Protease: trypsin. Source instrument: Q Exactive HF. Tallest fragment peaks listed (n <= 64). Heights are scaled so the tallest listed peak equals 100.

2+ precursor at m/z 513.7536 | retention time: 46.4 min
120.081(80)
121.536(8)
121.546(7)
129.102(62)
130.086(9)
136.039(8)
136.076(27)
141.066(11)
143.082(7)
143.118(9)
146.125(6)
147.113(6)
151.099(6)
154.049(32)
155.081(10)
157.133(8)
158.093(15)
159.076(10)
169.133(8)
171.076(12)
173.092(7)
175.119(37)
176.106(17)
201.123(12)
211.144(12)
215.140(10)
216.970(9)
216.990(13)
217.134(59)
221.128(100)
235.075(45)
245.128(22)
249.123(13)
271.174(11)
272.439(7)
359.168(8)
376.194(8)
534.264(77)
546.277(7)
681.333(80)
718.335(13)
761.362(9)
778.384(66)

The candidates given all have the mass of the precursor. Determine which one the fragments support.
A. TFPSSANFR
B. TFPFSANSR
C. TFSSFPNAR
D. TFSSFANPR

Option B. Match counts for b and y ions: 4 for A, 6 for B, 3 for C and 3 for D.

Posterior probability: 0.99
Matched peaks: 221.13 = a2 | 681.33 = y6 | 120.08 = Imm-F | 534.26 = y5 | 778.38 = y7 | 175.12 = y1 | 245.13 = y2-NH3 | 158.09 = y1-NH3 | 249.12 = b2 | 141.07 = int SA-H2O | 159.08 = int SA | 761.36 = y7-NH3 | 376.19 = y3 | 359.17 = y3-NH3